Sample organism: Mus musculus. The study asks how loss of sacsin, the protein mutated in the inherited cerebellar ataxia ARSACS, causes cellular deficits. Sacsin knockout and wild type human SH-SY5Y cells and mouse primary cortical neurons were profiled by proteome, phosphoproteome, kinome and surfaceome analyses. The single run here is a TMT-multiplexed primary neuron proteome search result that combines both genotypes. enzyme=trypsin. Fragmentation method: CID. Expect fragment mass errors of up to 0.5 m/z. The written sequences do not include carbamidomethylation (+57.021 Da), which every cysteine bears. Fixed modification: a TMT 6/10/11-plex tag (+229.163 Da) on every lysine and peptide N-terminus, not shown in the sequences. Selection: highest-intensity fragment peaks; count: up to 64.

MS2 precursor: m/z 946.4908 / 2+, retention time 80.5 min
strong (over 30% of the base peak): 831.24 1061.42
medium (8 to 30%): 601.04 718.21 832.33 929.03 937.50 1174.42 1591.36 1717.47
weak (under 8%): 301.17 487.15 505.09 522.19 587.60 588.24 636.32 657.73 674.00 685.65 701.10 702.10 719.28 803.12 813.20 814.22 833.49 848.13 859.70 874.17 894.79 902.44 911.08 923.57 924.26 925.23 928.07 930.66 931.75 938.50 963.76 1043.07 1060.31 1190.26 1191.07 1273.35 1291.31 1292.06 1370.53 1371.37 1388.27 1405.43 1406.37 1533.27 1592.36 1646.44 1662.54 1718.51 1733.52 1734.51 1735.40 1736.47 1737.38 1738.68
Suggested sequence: AWNTEDDLPVYLAR
Reliability: high, 99%
Error: -0.4 ppm; Share of listed intensity explained: 74%; Protein: Dihydropyrimidinase-related protein 1 (Crmp1, Q6P1J1); Location: 7-20; Taxon: Mus musculus; Neutral mass: 1890.967 Da
Assigned peaks: b1 301.17, b2 487.15, y4-NH3 505.09, b3 601.04, y6-NH3 701.10, b4 702.10, y6 718.21, y6+i 719.28, b5-H2O 813.20, y7 or b5 831.24, b6-NH3 929.03, parent-H2O^2 937.50, y9 1061.42, b8 1174.42, y10 1190.26, y10+i 1191.07, y11-H2O 1273.35, y11 1291.31, b10 1370.53, b10+i 1371.37, y12 1405.43, y12+i 1406.37, y13 1591.36, y13+i 1592.36, b13 1717.47, b13+i 1718.51